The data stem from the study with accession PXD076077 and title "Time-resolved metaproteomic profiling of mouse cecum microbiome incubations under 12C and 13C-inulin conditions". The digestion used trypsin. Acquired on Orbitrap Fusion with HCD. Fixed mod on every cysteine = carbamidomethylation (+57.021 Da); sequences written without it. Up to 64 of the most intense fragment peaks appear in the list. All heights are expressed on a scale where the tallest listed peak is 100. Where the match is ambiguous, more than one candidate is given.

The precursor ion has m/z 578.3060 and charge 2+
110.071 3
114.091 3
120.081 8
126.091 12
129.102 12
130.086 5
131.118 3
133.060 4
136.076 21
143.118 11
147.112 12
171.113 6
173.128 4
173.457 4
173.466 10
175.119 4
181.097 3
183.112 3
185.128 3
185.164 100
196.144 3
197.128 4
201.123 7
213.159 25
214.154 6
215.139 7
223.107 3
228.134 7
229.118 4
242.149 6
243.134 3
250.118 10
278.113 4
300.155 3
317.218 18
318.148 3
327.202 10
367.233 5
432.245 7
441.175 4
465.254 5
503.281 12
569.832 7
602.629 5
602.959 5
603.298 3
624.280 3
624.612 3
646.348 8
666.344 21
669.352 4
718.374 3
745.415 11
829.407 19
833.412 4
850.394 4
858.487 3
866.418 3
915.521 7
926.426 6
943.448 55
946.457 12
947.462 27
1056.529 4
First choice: VINYYADGIK
Estimated confidence: 0.99
PTMs: none; Calculated monoisotopic mass: 1154.5972 Da; Error: +0.2 ppm; Matched intensity: 61%; Bonds covered: 8 of 9; Neutral mass: 1154.597 Da
Peak assignments:
110.071 3 ?
114.091 3 ?
120.081 8 ?
126.091 12 ?
129.102 12 y1-18
130.086 5 y1-17
131.118 3 ?
133.060 4 ?
136.076 21 imm Y
143.118 11 int GI-28
147.112 12 y1
171.113 6 int GI
173.128 4 ?
173.457 4 ?
173.466 10 ?
175.119 4 ?
181.097 3 ?
183.112 3 ?
185.128 3 ?
185.164 100 a2
196.144 3 ?
197.128 4 ?
201.123 7 ?
213.159 25 b2
214.154 6 ?
215.139 7 ?
223.107 3 ?
228.134 7 int IN
229.118 4 ?
242.149 6 ?
243.134 3 ?
250.118 10 int NY-28
278.113 4 int NY
300.155 3 ?
317.218 18 y3
318.148 3 ?
327.202 10 b3
367.233 5 ?
432.245 7 y4
441.175 4 int NYY
465.254 5 ?
503.281 12 y5
569.832 7 ?
602.629 5 ?
602.959 5 ?
603.298 3 ?
624.280 3 ?
624.612 3 ?
646.348 8 ?
666.344 21 y6
669.352 4 ?
718.374 3 ?
745.415 11 ?
829.407 19 y7
833.412 4 ?
850.394 4 ?
858.487 3 ?
866.418 3 ?
915.521 7 ?
926.426 6 y8-17
943.448 55 y8
946.457 12 ?
947.462 27 ?
1056.529 4 y9